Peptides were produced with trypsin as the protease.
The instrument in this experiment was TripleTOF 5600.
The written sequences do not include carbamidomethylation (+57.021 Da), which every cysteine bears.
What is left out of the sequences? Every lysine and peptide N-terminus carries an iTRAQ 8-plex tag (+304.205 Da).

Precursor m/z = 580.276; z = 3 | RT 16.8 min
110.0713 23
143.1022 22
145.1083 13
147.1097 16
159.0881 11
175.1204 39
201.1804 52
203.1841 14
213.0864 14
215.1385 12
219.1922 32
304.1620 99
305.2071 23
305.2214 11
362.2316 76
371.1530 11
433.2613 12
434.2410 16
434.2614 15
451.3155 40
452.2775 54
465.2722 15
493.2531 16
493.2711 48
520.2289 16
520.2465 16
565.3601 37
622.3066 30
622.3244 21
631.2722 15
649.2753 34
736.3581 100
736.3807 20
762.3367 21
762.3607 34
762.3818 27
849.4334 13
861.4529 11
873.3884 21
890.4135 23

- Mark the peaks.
  175.1204 y1; 304.1620 y2; 362.2316 b1; 465.2722 a2; 493.2531 y8-H2O++; 493.2711 b2; 520.2289 y4; 622.3244 b3; 631.2722 y5-H2O; 649.2753 y5; 736.3581 b4; 762.3607 y6; 849.4334 b5; 873.3884 y7-NH3; 890.4135 y7

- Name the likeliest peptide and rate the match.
  GMENLQLETDER
Match probability: 0.99

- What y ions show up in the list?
  y1, y2, y4, y5, y6 and y7.

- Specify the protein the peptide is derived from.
  non-specific serine/threonine protein kinase (Ahy_A01g001650, A0A445EP82), residues 459 to 470 (not unique: other genes encoding it, 1).